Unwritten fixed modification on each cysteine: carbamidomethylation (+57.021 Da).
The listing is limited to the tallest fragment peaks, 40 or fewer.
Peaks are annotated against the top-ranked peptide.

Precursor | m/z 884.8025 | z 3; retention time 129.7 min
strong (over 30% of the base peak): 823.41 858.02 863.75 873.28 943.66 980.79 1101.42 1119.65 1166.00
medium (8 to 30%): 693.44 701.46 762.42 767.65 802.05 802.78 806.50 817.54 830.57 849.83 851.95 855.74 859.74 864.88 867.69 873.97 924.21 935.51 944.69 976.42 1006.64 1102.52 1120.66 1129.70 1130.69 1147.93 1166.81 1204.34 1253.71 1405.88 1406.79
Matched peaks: 693.44 = b6 | 701.46 = y6 | 762.42 = b13++ | 767.65 = y13++ | 806.50 = b7 | 823.41 = y21+++ | 830.57 = y7 | 855.74 = b15++ | 859.74 = y15++ | 924.21 = y16++ | 935.51 = b8 | 943.66 = y8 | 944.69 = y8 iso1 | 976.42 = b17++ | 980.79 = y17++ | 1006.64 = b9 | 1101.42 = y19++ | 1119.65 = b10 | 1120.66 = b10 iso1 | 1129.70 = y10 | 1147.93 = b20++ | 1166.00 = y20++ | 1204.34 = b21++ | 1253.71 = b22++ | 1405.88 = y12 | 1406.79 = y12 iso1
Likeliest peptide: ANHEQIIEAIKEM(ox)SVLELNDLVK (0.99)
Mods: oxidation on M13
Elemental formula: C115H194N30O39S
Theoretical neutral mass: 2651.3840 Da
Backbone bonds with an ion: 16 of 22
Source protein: Large ribosomal subunit protein bL12 (rplL, A6QEJ2)
Residues: 2-24

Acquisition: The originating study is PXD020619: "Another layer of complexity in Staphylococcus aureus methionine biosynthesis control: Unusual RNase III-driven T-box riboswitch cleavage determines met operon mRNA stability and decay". organism=Staphylococcus aureus subsp. aureus str. Newman. The proteins had been digested by trypsin. Fragmented by CID. Low-resolution MS/MS; allow 0.5 m/z on fragment masses.